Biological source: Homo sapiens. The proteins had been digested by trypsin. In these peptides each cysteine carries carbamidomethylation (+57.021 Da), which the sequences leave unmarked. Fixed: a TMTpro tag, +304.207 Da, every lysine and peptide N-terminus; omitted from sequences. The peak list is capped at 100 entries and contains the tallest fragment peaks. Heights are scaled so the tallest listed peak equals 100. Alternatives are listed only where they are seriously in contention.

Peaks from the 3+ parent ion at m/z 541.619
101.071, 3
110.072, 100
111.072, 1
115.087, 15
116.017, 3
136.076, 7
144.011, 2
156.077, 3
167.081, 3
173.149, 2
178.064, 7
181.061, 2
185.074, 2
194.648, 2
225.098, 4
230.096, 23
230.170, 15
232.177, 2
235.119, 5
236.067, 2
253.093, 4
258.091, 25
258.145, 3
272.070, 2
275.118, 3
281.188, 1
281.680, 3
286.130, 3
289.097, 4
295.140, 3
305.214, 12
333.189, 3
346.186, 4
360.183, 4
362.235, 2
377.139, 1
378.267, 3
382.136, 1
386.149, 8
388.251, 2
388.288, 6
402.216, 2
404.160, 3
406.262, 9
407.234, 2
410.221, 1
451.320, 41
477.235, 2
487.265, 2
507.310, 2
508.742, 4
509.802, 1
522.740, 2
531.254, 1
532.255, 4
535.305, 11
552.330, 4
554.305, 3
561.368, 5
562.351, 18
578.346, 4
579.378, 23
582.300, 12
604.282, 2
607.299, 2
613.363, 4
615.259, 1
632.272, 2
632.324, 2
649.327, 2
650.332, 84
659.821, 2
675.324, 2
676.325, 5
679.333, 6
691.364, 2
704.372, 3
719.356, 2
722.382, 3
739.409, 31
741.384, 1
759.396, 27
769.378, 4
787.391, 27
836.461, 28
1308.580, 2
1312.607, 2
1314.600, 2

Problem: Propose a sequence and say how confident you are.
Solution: TEDHPCQK
Chance of being right: 99%
Other possibilities: none in contention

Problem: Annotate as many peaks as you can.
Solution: 110.07 (imm H), 650.33 (b3), 451.32 (y1), 739.41 (y3), 836.46 (y4), 787.39 (b4), 759.40 (a4), 258.09 (int. PC), 230.10 (int. PC-28), 579.38 (y2), 562.35 (y2-17), 305.21 (cleaved tag), 535.31 (b2), 406.26 (b1), 386.15 (int. PCQ), 235.12 (int. HP), 561.37 (y2-18), 253.09 (int. DH), 225.10 (int. DH-28), 289.10 (int. CQ), 769.38 (b4-18), 378.27 (a1), 281.68 (y2-17(2+)), 101.07 (imm Q), 722.38 (y3-17), 522.74 (b6(2+)), 507.31 (a2), 487.27 (y5(2+)), 632.32 (b3-18), 382.14 (int. EDH), 410.22 (y4-17(2+))

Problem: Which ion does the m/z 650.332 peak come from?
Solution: The annotation at m/z 650.332 is b3, which stands for the first 3 residues (TED), charge 1+.

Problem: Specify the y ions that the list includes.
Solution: y1, y2, y3, y4 and y5.

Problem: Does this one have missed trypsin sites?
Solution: No site was missed.